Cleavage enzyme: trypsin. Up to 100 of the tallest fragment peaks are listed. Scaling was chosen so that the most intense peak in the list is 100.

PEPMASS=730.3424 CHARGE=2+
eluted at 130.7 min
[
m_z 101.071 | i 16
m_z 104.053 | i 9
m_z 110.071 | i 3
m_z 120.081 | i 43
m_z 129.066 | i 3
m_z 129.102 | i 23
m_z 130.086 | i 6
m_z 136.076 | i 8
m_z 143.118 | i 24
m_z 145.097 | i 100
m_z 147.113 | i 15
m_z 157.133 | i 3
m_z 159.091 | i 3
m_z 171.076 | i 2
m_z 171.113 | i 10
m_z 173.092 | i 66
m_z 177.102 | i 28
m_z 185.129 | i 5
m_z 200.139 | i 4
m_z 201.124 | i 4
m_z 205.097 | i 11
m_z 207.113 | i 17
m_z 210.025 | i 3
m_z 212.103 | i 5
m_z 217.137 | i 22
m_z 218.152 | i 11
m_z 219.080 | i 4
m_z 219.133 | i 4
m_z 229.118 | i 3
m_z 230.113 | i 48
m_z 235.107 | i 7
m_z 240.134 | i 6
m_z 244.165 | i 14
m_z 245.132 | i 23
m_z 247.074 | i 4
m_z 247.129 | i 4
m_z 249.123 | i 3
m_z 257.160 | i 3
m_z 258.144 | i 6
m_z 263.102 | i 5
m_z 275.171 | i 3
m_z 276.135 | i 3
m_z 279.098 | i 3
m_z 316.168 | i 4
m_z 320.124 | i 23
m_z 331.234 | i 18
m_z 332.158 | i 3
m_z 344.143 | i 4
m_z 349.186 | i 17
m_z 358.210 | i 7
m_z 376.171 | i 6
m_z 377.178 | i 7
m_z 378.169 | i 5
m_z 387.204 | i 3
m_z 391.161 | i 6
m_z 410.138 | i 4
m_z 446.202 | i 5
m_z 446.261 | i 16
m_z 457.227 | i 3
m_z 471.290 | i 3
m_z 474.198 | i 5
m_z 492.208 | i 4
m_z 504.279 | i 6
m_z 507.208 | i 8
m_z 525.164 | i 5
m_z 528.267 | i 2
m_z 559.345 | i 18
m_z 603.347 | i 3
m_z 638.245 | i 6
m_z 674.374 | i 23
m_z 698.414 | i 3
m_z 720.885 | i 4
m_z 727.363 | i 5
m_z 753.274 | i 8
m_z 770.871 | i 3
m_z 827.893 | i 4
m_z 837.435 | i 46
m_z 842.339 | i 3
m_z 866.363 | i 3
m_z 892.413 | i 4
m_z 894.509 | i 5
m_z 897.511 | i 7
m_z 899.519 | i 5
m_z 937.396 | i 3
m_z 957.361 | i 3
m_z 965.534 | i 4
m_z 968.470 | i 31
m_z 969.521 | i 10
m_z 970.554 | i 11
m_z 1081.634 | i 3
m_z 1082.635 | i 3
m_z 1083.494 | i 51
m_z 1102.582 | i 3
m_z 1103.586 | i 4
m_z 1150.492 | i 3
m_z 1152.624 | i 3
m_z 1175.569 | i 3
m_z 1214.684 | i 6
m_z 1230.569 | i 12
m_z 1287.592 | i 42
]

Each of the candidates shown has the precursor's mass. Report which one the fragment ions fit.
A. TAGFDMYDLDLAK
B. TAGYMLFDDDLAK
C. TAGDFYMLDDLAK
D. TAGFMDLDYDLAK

Candidate A: TAGFDMYDLDLAK. The b and y ions that match come to 15 for A, 8 for B, 11 for C and 11 for D.

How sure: firm, 99%
Fragment annotation:
101.071	internal AG-CO
104.053	imm M
120.081	imm F
129.066	internal AG
129.102	y1-H2O
130.086	y1-NH3
136.076	imm Y
145.097	a2
147.113	y1
157.133	internal LA-CO
173.092	b2
177.102	internal GF-CO
185.129	internal LA
200.139	y2-H2O
201.124	y2-NH3
205.097	internal GF
212.103	b3-H2O
218.152	y2
219.080	internal DM-CO
229.118	internal DL
230.113	b3
235.107	internal FD-CO
247.074	internal DM
263.102	internal FD
276.135	internal AGF
279.098	internal YD
320.124	internal GFD
331.234	y3
344.143	internal DLD
349.186	a4
377.178	b4
391.161	internal AGFD
410.138	internal DMY
446.261	y4
457.227	internal DLDL
474.198	b5-H2O
492.208	b5
507.208	internal YDLD
525.164	internal DMYD
559.345	y5
674.374	y6
837.435	y7
968.470	y8
1083.494	y9
1230.569	y10
1287.592	y11
Likely interfering peptide: MLMLAAQNILNPK, 2+, precursor 728.91. Ions: y2 244.165, b2 245.132, y3 358.210, b3 376.171, y4 471.290, y8 897.511, y10 1081.634